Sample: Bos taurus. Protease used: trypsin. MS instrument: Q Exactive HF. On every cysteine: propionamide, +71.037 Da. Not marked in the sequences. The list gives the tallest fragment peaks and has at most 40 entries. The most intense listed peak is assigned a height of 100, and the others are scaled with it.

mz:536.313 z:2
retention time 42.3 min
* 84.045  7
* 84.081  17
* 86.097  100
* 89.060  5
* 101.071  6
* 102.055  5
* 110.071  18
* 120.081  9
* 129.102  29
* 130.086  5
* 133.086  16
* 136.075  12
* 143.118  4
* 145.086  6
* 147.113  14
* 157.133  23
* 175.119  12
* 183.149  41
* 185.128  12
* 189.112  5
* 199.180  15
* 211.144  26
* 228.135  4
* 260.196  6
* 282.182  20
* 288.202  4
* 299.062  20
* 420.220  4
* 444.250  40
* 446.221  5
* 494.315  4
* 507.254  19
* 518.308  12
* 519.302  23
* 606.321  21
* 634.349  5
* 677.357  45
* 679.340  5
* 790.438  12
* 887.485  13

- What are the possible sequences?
  ALPLAVSTGSR
How sure: 99%
Alternative assignments: none

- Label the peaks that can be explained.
  - 86.097: L/I immonium
- 157.133: a2
- 175.119: y1
- 183.149: int(LP-CO)
- 185.128: b2
- 211.144: int(LP)
- 282.182: b3
- 420.220: y4
- 444.250: y9++
- 507.254: y5
- 606.321: y6
- 677.357: y7
- 790.438: y8
- 887.485: y9

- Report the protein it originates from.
  SH3 domain and tetratricopeptide repeats 1 (SH3TC1, G3MZW4), residues 1145 to 1155.